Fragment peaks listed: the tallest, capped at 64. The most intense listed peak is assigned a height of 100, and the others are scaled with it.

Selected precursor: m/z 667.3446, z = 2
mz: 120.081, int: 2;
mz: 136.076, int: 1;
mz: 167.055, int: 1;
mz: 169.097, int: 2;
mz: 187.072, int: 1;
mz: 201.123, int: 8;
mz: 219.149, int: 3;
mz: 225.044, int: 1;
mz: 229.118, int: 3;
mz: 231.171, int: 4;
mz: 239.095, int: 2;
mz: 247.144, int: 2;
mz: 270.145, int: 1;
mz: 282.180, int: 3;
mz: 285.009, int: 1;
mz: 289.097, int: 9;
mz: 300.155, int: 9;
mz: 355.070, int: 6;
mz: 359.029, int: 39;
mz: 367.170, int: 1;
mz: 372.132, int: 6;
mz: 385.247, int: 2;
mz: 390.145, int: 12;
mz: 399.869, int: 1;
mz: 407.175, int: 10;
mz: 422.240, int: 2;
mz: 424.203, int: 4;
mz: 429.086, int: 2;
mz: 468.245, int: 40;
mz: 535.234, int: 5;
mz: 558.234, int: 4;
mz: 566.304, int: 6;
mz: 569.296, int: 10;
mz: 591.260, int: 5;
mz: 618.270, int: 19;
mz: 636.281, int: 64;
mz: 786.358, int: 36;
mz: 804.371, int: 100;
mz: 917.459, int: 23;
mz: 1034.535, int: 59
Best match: FVC[+57.0215]QTPAIADIV (confidence 0.99)
Modified residues: carbamidomethylation on C3
Chemical formula: C60H96N14O18S
Error: -0.1 ppm
Species: Homo sapiens
Neutral mass: 1332.675 Da
Cleavage: one end was not made by the enzyme
Order not shown by the fragments: F1-V2, P6-A7, A9-D10, I11-V12
Explained peaks:
mz: 120.081, int: 2 Imm-F;
mz: 136.076, int: 1 ?;
mz: 167.055, int: 1 ?;
mz: 169.097, int: 2 int(PA);
mz: 187.072, int: 1 int(AD);
mz: 201.123, int: 8 int(DI-CO);
mz: 219.149, int: 3 a2;
mz: 225.044, int: 1 ?;
mz: 229.118, int: 3 int(DI);
mz: 231.171, int: 4 y2;
mz: 239.095, int: 2 ?;
mz: 247.144, int: 2 b2;
mz: 270.145, int: 1 int(TPA);
mz: 282.180, int: 3 int(PAI);
mz: 285.009, int: 1 ?;
mz: 289.097, int: 9 int(C[+57.0215]Q);
mz: 300.155, int: 9 int(IAD);
mz: 355.070, int: 6 ?;
mz: 359.029, int: 39 ?;
mz: 367.170, int: 1 ?;
mz: 372.132, int: 6 int(C[+57.0215]QT-H2O);
mz: 385.247, int: 2 ?;
mz: 390.145, int: 12 int(C[+57.0215]QT);
mz: 399.869, int: 1 ?;
mz: 407.175, int: 10 b3;
mz: 422.240, int: 2 ?;
mz: 424.203, int: 4 ?;
mz: 429.086, int: 2 ?;
mz: 468.245, int: 40 int(PAIAD);
mz: 535.234, int: 5 b4;
mz: 558.234, int: 4 ?;
mz: 566.304, int: 6 ?;
mz: 569.296, int: 10 ?;
mz: 591.260, int: 5 ?;
mz: 618.270, int: 19 b5-H2O;
mz: 636.281, int: 64 b5;
mz: 786.358, int: 36 b7-H2O;
mz: 804.371, int: 100 b7;
mz: 917.459, int: 23 b8;
mz: 1034.535, int: 59 ?

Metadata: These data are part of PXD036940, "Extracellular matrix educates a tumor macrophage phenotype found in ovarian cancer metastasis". Species: Homo sapiens. Sample details: clinical group: ovarian cancer metastasis; extract: ECM enrichment, urea solubilization, trypsin digest. Proteolysis: trypsin. Recorded on Q Exactive.